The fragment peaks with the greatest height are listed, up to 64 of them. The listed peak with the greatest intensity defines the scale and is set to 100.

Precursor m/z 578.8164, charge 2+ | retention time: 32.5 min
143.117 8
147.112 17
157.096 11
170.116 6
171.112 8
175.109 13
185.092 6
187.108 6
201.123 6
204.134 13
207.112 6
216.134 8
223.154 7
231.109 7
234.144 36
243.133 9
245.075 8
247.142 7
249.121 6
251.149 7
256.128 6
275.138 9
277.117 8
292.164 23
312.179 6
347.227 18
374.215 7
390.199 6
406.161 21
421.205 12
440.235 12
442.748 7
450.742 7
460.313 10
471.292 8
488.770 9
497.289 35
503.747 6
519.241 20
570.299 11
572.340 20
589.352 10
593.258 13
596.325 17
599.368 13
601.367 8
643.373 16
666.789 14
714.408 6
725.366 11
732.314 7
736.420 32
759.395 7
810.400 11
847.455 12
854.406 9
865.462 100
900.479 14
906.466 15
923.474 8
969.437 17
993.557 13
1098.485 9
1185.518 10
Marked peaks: 147.112 -> y1 +K, 234.144 -> y2 +S, 347.227 -> y3 +I, 460.313 -> y4 +I, 589.352 -> y5 +E, 736.420 -> y6 +F, 865.462 -> y7 +E, 993.557 -> y8 +K, 292.164 -> b2 +YK, 421.205 -> b3 +E, 810.400 -> b6 +FEI, 216.134 -> y2-H2O, 847.455 -> y7-H2O, 488.770 -> y8-NH3^2, 275.138 -> b2-NH3, 570.299 -> p-NH3^2, 201.123 -> int IS, 243.133 -> int EI, 249.121 -> int EF-CO, 277.117 -> int EF, 390.199 -> int FEI, 406.161 -> int EFE, 519.241 -> int EFEI
Peptide: YKEFEIISK
Est. probability: 99%
Molecular formula: C55H85N11O16; Calculated monoisotopic mass: 1155.6176 Da; Precursor error: +0.6 ppm; Bond coverage: 8 of 8; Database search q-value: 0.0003; Precursor neutral mass: 1155.618 Da; Order not fixed by the main ion series: none
Likely co-fragmented peptide: VGIEFSEDEEGVQHR [z=3] - 157.096 -> b2, 312.179 -> y2, 440.235 -> y3, 596.325 -> y5, 725.366 -> y6, 854.406 -> y7, 969.437 -> y8

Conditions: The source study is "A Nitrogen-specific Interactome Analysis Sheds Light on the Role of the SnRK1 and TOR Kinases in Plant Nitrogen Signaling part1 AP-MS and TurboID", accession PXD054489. In terms of species, the sample is from Arabidopsis thaliana. Experimental condition: strain: PSB-D cell culture; material: cell suspension culture cells. Proteolysis was carried out with trypsin. Spectra were acquired on Q Exactive.